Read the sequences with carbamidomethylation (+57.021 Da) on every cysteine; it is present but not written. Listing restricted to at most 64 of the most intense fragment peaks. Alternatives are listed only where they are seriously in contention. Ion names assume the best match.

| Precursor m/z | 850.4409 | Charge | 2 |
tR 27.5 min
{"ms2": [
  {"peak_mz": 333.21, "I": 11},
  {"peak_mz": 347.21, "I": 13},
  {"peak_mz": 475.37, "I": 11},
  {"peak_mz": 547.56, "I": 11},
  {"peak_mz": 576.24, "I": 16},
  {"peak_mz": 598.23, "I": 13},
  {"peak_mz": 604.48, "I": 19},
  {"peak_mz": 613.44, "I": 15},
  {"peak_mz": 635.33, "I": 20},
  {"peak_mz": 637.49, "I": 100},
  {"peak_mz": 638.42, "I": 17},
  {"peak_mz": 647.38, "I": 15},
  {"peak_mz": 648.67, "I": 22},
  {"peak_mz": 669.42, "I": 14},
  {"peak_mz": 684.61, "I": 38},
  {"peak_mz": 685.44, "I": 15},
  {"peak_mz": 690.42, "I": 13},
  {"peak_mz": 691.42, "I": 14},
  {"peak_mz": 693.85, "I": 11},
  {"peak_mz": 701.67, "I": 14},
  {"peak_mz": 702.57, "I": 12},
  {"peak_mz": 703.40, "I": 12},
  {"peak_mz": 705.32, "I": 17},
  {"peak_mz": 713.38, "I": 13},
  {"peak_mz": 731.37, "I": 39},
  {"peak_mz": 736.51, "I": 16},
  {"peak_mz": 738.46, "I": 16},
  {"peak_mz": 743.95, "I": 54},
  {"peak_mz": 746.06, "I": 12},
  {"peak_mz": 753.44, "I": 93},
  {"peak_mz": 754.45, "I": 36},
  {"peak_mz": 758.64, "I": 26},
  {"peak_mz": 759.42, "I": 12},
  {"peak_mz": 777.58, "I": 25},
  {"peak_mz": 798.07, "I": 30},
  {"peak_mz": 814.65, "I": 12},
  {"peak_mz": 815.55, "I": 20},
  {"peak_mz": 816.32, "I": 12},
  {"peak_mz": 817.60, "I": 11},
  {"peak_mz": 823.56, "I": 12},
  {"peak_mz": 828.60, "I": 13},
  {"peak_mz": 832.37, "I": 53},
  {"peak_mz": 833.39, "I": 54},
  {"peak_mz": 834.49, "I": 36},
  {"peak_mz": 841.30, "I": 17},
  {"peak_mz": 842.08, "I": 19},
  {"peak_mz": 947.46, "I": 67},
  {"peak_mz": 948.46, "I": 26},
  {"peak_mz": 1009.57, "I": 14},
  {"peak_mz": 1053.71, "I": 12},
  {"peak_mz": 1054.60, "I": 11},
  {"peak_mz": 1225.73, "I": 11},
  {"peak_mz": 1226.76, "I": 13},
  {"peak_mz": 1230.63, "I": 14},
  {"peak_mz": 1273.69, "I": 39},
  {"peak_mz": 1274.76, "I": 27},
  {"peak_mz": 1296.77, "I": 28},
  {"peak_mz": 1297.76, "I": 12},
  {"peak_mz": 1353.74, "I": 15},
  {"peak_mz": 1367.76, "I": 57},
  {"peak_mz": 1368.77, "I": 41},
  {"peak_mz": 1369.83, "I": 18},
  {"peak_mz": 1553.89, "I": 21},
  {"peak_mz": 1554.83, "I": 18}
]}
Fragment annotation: y2 333.21; y4 475.37; y6 647.38; y9 947.46; y12 1230.63; y13²⁺ 693.85; b7 753.44; b10 1053.71; b12 1225.73; b13 1296.77; b14 1367.76; b14²⁺ 684.61; b15 1553.89; b15²⁺ 777.58; b7-NH3 736.51; precursor-H2O²⁺ 841.30; b7 M+1 754.45; y9 M+1 948.46; b13 M+1 1297.76; b14 M+1 1368.77; b15 M+1 1554.83
Match: SLIRPADGNETAAAWK
Conf.: secure
PTMs: none
Error: -1.0 ppm
Matched intensity: 38%
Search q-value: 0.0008
Residues the ladder does not order: S1-I3, P5-D7, G8-E10, T11-A12

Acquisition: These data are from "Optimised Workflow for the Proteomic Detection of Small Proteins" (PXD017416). This sample is of Bacillus subtilis subsp. subtilis str. 168 origin. Conditions of this sample: strain: 168 trp+; material: cells (intracellular proteins); extract: Lys-C digest; method: LTQ Orbitrap Elite, CID. These are CID spectra. Fragment m/z values are accurate only to about 0.5.